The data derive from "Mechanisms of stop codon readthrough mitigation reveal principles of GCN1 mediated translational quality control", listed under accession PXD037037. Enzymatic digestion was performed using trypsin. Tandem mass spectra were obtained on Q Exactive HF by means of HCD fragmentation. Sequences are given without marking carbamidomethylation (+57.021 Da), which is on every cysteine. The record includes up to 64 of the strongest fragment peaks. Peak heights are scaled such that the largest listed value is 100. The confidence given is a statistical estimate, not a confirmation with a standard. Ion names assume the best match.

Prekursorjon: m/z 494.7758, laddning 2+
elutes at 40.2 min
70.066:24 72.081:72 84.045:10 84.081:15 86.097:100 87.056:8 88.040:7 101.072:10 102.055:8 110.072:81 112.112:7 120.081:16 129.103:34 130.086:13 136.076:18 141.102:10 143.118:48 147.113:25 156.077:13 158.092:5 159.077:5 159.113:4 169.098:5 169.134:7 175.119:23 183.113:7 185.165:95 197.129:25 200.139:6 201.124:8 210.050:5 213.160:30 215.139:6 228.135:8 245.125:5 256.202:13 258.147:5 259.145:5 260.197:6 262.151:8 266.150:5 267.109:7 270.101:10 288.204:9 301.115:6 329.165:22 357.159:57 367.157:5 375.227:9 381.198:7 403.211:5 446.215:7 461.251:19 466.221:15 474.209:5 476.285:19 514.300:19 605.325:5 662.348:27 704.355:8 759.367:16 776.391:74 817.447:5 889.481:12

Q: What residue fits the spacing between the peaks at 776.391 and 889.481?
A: With a residue mass of 113.084, leucine or isoleucine (L/I) matches the gap of 113.090.

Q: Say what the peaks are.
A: 175.12 is y1+ | 262.15 is y2+ | 476.29 is y4+ | 605.33 is y5+ | 662.35 is y6+ | 776.39 is y7+ | 889.48 is y8+ | 213.16 is b2+ | 158.09 is y1-NH3+ | 245.13 is y2-NH3+ | 759.37 is y7-NH3+ | 185.17 is a2+ | 183.11 is int IS-H2O | 197.13 is int TI-H2O | 200.14 is int LN-CO | 201.12 is int IS | 215.14 is int TI | 228.14 is int LN | 301.12 is int NGE | 72.08 is imm(V) | 84.05 is imm(E-H2O) | 86.10 is imm(L/I) | 87.06 is imm(N) | 102.06 is imm(E)

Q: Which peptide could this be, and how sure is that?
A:
- VLNGETISR [very strong]

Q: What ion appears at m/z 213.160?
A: The peak at m/z 213.160 comes from b2+, that is, the first 2 residues (VL), charge 1+.